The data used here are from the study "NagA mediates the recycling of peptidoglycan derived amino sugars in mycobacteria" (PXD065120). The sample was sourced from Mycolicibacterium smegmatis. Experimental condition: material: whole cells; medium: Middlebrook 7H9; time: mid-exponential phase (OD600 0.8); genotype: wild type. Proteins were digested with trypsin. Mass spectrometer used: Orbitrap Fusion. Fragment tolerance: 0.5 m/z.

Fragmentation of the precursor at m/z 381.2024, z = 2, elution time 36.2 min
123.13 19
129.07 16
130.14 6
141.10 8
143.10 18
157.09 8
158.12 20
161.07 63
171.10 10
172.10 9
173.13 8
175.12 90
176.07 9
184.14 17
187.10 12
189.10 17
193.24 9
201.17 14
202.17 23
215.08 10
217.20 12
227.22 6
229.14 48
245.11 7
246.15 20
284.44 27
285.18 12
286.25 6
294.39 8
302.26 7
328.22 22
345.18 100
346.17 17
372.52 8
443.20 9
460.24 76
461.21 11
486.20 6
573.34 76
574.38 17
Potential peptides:
* GMLDVAR 0.99
PTMs: none; Calculated monoisotopic mass: 760.3902 Da; Precursor mass error: +0.1 ppm; Intensity explained: 67%; Backbone bonds with an ion: 5 of 6; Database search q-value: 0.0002; Taxon: Mycolicibacterium smegmatis; Order taken from the database: G1-M2
Assignments: [(157.09, "y1-H2O"), (158.12, "y1-NH3"), (161.07, "a2"), (171.10, "b2-H2O"), (175.12, "y1"), (189.10, "b2"), (229.14, "y2-NH3"), (246.15, "y2"), (302.26, "b3"), (328.22, "y3-NH3"), (345.18, "y3"), (443.20, "y4-NH3"), (460.24, "y4"), (461.21, "y4 iso1"), (573.34, "y5"), (574.38, "y5 iso1")]